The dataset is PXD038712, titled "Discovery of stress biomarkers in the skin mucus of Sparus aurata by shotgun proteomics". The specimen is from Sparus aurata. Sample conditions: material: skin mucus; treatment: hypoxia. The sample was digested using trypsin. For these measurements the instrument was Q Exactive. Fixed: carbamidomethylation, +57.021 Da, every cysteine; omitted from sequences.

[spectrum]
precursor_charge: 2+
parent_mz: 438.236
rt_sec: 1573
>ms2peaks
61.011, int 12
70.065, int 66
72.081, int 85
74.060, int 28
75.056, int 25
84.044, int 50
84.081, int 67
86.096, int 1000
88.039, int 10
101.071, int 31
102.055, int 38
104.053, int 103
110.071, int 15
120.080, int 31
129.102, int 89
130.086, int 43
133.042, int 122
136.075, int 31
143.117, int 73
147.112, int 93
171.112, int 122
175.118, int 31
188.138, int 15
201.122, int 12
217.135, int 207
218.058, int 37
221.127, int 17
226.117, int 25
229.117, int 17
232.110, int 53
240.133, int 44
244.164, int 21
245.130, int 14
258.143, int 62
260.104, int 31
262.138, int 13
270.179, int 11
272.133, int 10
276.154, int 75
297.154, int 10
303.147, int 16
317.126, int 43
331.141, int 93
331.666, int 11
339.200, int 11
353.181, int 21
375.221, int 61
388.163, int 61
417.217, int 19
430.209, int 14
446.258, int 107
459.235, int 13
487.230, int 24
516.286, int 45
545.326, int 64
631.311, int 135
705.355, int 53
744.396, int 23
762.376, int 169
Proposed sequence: LGCVAVEK 99%
Matched intensity: 73%
Source protein: VWFD domain-containing protein (A0A671WTC0)
Protein positions: 314-321
Order not fixed by the main ion series: none
Identified fragments:
  72.081 imm. V
  84.044 imm. E-H2O
  84.081 imm. K-NH3
  86.096 imm. L/I
  102.055 imm. E
  129.102 y1-H2O
  130.086 y1-NH3
  133.042 imm. C(cam)
  143.117 a2
  147.112 y1
  171.112 b2
  201.122 internal-VE-CO
  218.058 internal-GC
  229.117 internal-VE
  232.110 internal-CV-CO
  258.143 y2-H2O
  260.104 internal-CV
  270.179 internal-VAV
  276.154 y2
  303.147 a3
  317.126 internal-GCV
  331.141 b3
  353.181 y6++
  375.221 y3
  388.163 internal-GCVA
  430.209 b4
  446.258 y4
  545.326 y5
  705.355 y6
  762.376 y7